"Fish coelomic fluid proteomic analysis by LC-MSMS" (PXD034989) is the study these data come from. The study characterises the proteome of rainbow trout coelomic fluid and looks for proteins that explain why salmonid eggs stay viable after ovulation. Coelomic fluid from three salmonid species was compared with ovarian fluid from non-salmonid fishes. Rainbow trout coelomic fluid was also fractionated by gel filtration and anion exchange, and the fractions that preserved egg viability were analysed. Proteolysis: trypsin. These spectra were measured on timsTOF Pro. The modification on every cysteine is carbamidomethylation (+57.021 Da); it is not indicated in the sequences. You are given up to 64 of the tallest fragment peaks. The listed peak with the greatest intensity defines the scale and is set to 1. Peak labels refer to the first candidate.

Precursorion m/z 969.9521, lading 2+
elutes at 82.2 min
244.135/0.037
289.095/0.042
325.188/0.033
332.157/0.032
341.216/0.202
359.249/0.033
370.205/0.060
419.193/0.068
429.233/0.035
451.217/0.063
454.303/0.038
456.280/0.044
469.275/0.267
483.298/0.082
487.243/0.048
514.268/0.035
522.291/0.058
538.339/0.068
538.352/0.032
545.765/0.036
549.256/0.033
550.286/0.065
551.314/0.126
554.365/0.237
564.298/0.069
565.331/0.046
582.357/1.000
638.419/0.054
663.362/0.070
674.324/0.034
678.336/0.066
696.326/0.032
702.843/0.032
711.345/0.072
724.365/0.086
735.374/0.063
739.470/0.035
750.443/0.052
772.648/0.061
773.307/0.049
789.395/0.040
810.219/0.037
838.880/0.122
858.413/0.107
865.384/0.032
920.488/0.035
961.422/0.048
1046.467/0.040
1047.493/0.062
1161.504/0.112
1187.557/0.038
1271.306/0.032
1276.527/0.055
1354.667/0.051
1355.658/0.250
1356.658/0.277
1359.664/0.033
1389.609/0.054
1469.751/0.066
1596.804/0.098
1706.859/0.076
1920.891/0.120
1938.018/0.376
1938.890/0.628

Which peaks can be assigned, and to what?
551.314 [y5]; 711.345 [y6]; 858.413 [y7]; 1046.467 [y9]; 1161.504 [y10]; 1276.527 [y11]; 1389.609 [y12]; 838.880 [y15^2]; 550.286 [b5]; 663.362 [b6]; 332.157 [b3-H2O]; 419.193 [b4-H2O]; 522.291 [a5]; 961.422 [prec-NH3^2]; 1938.890 [prec]

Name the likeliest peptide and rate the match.
VYSSLLDDGMFCAGYLK, probability 99%
Likely interfering peptide: VLQQIPASDLFSSAAFGGK/2 at m/z 968.51, with 341.216 [b3]; 469.275 [b4]; 582.357 [b5]; 750.443 [b7]